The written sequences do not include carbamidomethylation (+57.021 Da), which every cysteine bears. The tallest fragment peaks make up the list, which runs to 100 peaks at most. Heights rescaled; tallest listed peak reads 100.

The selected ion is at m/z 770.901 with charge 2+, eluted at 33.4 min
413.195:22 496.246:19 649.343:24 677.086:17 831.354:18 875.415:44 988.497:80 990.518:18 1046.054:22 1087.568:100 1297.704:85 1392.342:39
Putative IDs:
1. DQPIVLGNMVNNAR - 90%
Mods: none; Formula: C64H109N21O21S; Calculated monoisotopic mass: 1539.7828 Da; Observed mass: 1539.787 Da; Order not fixed by the main ion series: D1-Q2, P3-I4, G7-R14
Fragment matches: 875.415 (y8); 988.497 (y9); 1087.568 (y10); 1297.704 (y12)

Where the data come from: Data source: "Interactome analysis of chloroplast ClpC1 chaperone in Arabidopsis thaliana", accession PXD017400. The biological source of the sample is Arabidopsis thaliana. Conditions of this sample: material: rosette leaf, StrepTactin affinity eluate. The digestion used trypsin. Instrument: Q Exactive.